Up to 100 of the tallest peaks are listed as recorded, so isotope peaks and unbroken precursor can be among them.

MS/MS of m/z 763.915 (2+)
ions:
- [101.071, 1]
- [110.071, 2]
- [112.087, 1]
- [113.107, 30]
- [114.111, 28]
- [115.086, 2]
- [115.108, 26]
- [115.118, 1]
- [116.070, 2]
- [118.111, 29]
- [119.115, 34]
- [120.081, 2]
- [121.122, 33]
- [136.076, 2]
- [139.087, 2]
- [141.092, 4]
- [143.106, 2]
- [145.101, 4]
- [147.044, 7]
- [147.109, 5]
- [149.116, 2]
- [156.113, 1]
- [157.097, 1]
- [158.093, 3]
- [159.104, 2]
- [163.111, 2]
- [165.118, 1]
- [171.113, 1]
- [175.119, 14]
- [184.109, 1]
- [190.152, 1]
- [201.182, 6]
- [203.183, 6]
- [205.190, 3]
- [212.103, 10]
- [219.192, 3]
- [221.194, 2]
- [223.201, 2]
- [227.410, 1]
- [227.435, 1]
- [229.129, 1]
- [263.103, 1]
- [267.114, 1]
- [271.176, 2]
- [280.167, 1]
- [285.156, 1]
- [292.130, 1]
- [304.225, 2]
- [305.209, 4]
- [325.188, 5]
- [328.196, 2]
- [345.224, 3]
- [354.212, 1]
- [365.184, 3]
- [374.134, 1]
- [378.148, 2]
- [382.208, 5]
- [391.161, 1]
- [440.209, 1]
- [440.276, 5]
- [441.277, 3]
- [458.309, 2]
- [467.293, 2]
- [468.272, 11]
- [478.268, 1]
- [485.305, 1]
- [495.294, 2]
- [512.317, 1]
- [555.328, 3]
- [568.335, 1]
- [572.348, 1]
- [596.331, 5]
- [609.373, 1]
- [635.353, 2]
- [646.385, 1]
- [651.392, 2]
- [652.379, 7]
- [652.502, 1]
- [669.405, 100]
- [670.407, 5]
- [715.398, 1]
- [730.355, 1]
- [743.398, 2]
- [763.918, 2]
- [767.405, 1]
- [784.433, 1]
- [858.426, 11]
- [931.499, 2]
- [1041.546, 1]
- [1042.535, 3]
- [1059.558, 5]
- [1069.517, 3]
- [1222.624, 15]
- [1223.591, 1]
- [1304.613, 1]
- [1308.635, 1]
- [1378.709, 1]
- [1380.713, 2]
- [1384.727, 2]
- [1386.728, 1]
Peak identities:
ion	m/z
imm(Q)	101.071
imm(R-17)	112.087
reporter	113.107
reporter	114.111
reporter	115.108
reporter	115.118
reporter	118.111
reporter	119.115
reporter	121.122
imm(Y)	136.076
y1-17	158.093
int. LG	171.113
y1	175.119
int. PN-28	184.109
int. PN	212.103
int. FD	263.103
y2-17	271.176
int. NLG	285.156
intact tag	305.209
int. PNL	325.188
y3-17	328.196
y3	345.224
int. PNLG	382.208
int. QFD	391.161
a1	440.276
a1 isotope	441.277
y4	458.309
b1	468.272
int. PNLGI	495.294
y5-17	555.328
a2	568.335
y5	572.348
b2	596.331
y6-17	652.379
y6	669.405
y6 isotope	670.407
a3	715.398
b3	743.398
precursor^2	763.918
y7-17	767.405
y7	784.433
b4	858.426
y8	931.499
y9-18	1041.546
y9-17	1042.535
y9	1059.558
b6	1069.517
b8-17	1222.624
Top candidate: [iTRAQ8plex]-YQFDPNLGIR
Conf.: 0.99
Modifications: an iTRAQ 8-plex tag on the N-terminus
Molecular formula: C63[13C]7H107N18[15N]O19
Intensity explained: 81%
Measured neutral mass: 1525.815 Da
Residues whose order the peaks leave open: G8-I9

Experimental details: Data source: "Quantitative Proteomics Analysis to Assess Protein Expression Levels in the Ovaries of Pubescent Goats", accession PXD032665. Sample: Capra hircus. Sample conditions: strain: Anhui white goat; material: ovary; itraq mix: prepubertal and pubertal ovaries. The digest was prepared with trypsin. Spectrometer: Q Exactive HF.